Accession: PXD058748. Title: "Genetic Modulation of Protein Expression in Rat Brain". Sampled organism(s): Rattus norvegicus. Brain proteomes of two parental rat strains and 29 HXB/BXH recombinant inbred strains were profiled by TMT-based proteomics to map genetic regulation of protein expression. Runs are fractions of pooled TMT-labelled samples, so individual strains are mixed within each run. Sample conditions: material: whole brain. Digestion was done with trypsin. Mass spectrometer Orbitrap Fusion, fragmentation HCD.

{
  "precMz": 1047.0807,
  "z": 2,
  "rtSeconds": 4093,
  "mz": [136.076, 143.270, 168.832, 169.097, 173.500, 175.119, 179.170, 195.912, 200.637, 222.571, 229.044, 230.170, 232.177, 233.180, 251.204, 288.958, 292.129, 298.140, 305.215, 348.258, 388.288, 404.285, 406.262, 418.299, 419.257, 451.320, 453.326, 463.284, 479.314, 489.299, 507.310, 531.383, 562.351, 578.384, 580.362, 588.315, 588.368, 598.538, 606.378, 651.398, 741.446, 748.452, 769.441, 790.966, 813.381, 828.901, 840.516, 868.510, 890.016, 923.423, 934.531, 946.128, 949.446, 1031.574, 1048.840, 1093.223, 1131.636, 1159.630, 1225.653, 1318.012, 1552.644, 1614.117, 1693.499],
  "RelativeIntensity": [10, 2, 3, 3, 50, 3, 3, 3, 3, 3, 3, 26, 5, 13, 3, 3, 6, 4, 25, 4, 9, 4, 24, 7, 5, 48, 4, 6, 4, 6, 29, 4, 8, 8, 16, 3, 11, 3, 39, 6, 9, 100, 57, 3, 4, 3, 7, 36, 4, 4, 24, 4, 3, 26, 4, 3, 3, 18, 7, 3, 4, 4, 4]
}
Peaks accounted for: 451.320 (y1) | 580.362 (y2) | 651.398 (y3) | 748.452 (y4) | 934.531 (y5) | 1225.653 (y7) | 406.262 (b1) | 507.310 (b2) | 606.378 (b3) | 769.441 (b4) | 868.510 (b5) | 1031.574 (b6) | 1159.630 (b7) | 562.351 (y2-H2O) | 489.299 (b2-H2O) | 588.368 (b3-H2O) | 479.314 (a2) | 578.384 (a3) | 741.446 (a4) | 840.516 (a5) | 1131.636 (a7) | 169.097 (internal PA) | 292.129 (internal YQ) | 298.140 (internal PAE) | 136.076 (imm. Y) | 305.215 (intact tag)
Sequence: (tmtpro)-TTVYVYQWPAEK(tmtpro), 0.99
Mods: a TMTpro tag on the N-terminus and a TMTpro tag on K12
Monoisotopic mass: 2092.1490 Da
Mass error: -1.0 ppm
Intensity explained: 71%
Bond coverage: 11 of 11
Organism: Rattus norvegicus
Stretches of unproven order: none